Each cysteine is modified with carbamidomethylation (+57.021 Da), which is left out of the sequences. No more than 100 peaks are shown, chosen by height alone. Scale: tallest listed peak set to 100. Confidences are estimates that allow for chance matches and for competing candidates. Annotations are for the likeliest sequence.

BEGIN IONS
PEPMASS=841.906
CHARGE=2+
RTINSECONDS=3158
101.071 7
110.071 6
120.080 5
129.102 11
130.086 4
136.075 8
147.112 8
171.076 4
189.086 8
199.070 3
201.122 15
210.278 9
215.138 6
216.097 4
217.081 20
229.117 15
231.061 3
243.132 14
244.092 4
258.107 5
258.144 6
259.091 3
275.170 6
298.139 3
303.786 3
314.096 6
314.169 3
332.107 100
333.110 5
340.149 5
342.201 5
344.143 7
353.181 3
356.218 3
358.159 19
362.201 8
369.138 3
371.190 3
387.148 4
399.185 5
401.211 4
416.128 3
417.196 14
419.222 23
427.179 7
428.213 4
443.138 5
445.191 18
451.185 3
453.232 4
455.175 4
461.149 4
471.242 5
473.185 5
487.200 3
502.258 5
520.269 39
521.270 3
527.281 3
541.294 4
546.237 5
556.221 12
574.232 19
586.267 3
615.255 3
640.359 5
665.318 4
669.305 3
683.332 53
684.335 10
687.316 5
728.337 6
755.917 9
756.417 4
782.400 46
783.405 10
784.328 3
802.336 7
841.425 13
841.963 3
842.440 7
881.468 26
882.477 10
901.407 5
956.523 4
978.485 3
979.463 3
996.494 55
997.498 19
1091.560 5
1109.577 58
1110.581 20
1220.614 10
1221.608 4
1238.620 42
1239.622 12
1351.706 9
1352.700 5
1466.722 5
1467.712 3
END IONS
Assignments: b3 = 332.107; y10 = 1109.577; y9 = 996.494; y6 = 683.332; y7 = 782.400; y11 = 1238.620; y5 = 520.269; y8 = 881.468; y4 = 419.222; y10 13C = 1110.581; b2 = 217.081; b5 = 574.232; y9 13C = 997.498; internal DLE = 358.159; b4 = 445.191; internal DL = 229.117; internal DL-CO = 201.122; internal LE = 243.132; a4 = 417.196; b5-H2O = 556.221; y11 13C = 1239.622; y1-H2O = 129.102; y7 13C = 783.405; y8 13C = 882.477; y6 13C = 684.335; y11-H2O = 1220.614; y12 = 1351.706; a2 = 189.086; y3 = 362.201; y1 = 147.112; imm(Y) = 136.075; imm(Q) = 101.071; b4-H2O = 427.179; internal DDL = 344.143; b7 = 802.336; b3-H2O = 314.096; y2-NH3 = 258.144; internal LE-CO = 215.138; y2 = 275.170; a5 = 546.237; internal DDLE = 473.185; internal DLE-H2O = 340.149; b3 13C = 333.110; y12 13C = 1352.700; internal DLEL = 471.242; y13 = 1466.722; b6 = 687.316; b8 = 901.407; y5-H2O = 502.258; y10-H2O = 1091.560; y6-H2O = 665.318; internal SQ = 216.097; y1-NH3 = 130.086; y4-H2O = 401.211; y11-H2O 13C = 1221.608; b6-H2O = 669.305; y9-NH3 = 979.463; b7-H2O = 784.328; y9-H2O = 978.485; y5 13C = 521.270; internal DVV = 314.169; b2-H2O = 199.070; internal DD = 231.061; internal LEL = 356.218
Top hit: TDDLELDVVYTGSQK
Posterior probability: 0.99
Molecular formula: C72H115N17O29 | Monoisotopic mass: 1681.8047 Da | Bonds covered: 13 of 14 | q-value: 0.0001 | Source protein: Alanine--glyoxylate aminotransferase (LOC116300507, A0A6P8I9I0) | Position in protein: 199-213 | Neutral mass: 1681.797 Da | Order not fixed by the main ion series: T1-D2

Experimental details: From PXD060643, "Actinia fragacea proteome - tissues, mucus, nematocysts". This one is from Actinia fragacea. Experimental condition: extract: SDT buffer protein extract, trypsin digest. Protease: trypsin. Fragment spectra were generated by HCD and measured on Q Exactive HF.